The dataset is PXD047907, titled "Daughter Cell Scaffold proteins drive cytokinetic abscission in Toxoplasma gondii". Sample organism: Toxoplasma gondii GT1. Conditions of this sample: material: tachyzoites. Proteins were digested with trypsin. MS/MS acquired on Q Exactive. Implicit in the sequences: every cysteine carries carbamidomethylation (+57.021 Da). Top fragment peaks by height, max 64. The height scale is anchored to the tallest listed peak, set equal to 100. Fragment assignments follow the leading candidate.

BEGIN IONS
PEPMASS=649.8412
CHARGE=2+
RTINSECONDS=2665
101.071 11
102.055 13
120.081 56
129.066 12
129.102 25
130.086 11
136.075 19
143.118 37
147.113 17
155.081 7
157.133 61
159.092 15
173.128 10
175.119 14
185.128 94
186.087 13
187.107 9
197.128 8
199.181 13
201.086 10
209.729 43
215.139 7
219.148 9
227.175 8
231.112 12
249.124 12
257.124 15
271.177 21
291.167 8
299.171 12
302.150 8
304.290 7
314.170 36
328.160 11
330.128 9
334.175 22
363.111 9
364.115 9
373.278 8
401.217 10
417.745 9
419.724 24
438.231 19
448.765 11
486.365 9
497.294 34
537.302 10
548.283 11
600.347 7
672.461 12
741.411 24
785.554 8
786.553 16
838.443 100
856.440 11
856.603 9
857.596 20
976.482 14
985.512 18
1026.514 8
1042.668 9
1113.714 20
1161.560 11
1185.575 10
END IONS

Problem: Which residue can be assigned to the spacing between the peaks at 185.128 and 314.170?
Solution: They sit 129.042 apart, and that matches glutamate (E) (residue mass 129.043).

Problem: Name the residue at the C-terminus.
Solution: K, lysine.

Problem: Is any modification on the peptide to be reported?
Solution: No, there is none to report.

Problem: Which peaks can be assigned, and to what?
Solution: 147.113 = y1 +K; 291.167 = y3 +SG; 438.231 = y4 +F; 537.302 = y5 +V; 838.443 = y8 +PGF; 419.724 = y8²⁺; 985.512 = y9 +F; 185.128 = b2 +IA; 314.170 = b3 +E; 129.102 = y1-H2O; 130.086 = y1-NH3; 187.107 = y2-NH3; 334.175 = y6-NH3²⁺; 157.133 = a2; 155.081 = internal PG; 201.086 = internal AE; 302.150 = internal FPG; 401.217 = internal PGFV; 548.283 = internal PGFVF; 102.055 = Imm-E; 120.081 = Imm-F

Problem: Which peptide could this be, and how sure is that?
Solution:
1. IAEFPGFVFSGK	confident

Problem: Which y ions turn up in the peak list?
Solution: y1, y3, y4, y5, y8 and y9.